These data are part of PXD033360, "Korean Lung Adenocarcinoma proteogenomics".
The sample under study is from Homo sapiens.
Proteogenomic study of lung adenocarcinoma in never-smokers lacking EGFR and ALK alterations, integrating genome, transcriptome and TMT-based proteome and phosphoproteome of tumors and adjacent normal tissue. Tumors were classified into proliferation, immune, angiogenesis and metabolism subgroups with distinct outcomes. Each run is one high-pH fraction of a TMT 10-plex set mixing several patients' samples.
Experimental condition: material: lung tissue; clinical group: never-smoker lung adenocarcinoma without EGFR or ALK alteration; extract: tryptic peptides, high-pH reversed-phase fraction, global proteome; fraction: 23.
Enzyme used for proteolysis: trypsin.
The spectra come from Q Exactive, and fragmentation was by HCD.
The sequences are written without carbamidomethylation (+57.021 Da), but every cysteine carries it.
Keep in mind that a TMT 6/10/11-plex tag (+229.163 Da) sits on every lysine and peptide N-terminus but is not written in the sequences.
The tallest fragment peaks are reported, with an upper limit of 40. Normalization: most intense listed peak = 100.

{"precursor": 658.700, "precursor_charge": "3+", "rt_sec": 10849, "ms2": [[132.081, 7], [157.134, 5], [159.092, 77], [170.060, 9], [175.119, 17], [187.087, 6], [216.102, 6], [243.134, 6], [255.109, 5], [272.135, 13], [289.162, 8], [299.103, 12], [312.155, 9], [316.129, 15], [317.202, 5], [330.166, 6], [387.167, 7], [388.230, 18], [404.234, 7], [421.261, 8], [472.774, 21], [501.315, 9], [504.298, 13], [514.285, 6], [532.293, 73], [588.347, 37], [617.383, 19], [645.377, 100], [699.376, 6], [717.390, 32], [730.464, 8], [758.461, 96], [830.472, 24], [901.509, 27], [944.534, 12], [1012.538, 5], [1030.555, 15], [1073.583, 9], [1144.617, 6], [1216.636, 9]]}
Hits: {"SSQLLWEALESLVNR": "firm, 99%"}
Chemical formula: C85[13C]4H145N22[15N]O27
Intensity explained: 90%
Cleavages seen: 14 of 14
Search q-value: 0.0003
Protein: Inverted formin-2 (INF2, Q27J81)
Location: 307-321
Species: Homo sapiens
Precursor neutral mass: 1973.078 Da
Fragment ions: y1 (175.12), y2 (289.16), y3 (388.23), y4 (501.32), y5 (588.35), y6 (717.39), y7 (830.47), y8 (901.51), y9 (1030.56), y10 (1216.64), b1 (317.20), b2 (404.23), b3 (532.29), b4 (645.38), b5 (758.46), b6 (944.53), b7 (1073.58), b8 (1144.62), y2-NH3 (272.14), y6-H2O (699.38), y9-H2O (1012.54), b3-H2O (514.29), a3 (504.30), a4 (617.38), a5 (730.46), int LE (243.13), int LES-H2O (312.16), int WE (316.13), int LES (330.17), int WEA (387.17), W immonium (159.09)